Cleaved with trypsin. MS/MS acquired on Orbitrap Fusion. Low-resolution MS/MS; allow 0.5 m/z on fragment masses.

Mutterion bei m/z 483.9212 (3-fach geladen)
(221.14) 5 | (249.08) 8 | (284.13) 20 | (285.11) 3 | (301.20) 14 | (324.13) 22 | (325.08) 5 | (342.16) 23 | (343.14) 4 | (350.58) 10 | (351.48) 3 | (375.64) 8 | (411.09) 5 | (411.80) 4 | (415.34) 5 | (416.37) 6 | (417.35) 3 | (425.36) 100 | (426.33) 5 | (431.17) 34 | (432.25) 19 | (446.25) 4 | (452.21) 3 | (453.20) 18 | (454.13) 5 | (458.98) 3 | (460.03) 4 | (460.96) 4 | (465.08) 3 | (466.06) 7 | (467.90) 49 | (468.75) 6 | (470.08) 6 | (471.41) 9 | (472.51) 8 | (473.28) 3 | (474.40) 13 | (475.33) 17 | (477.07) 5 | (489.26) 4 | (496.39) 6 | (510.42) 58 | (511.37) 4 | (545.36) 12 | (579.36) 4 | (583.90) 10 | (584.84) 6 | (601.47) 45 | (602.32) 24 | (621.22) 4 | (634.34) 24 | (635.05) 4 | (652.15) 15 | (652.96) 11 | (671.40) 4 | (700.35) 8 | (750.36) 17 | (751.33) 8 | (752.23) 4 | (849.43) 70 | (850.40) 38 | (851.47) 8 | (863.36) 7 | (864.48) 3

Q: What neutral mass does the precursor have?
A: Take the m/z, subtract 1.00728, multiply what remains by 3, and you get 1448.742 Da.

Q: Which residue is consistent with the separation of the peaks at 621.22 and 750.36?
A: Gap 129.14: glutamate (E), residue mass 129.04.

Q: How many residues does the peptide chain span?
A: It has 13 residues.

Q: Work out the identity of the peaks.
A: 284.13 = y2 +HQ, 431.17 = y3 +F, 601.47 = y5 +LG, 301.20 = y5 2+, 700.35 = y6 +V, 350.58 = y6 2+, 415.34 = y7 2+ +E, 621.22 = b6, 750.36 = b7 +E, 375.64 = b7 2+, 849.43 = b8 +V, 425.36 = b8 2+, 510.42 = b10 2+ +LG, 583.90 = b11 2+ +F, 652.15 = b12 2+ +H, 602.32 = y5 iso1, 751.33 = b7 iso1, 850.40 = b8 iso1

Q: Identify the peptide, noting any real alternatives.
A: VHEAALEVLGFHQ
Certainty: 99%

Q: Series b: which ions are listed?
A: b6, b7, b8, b10, b11 and b12.

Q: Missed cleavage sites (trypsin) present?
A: Zero missed sites.

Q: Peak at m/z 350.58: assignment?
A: The signal at m/z 350.58 corresponds to y6 2+, namely the last 6 residues (VLGFHQ), charge 2+.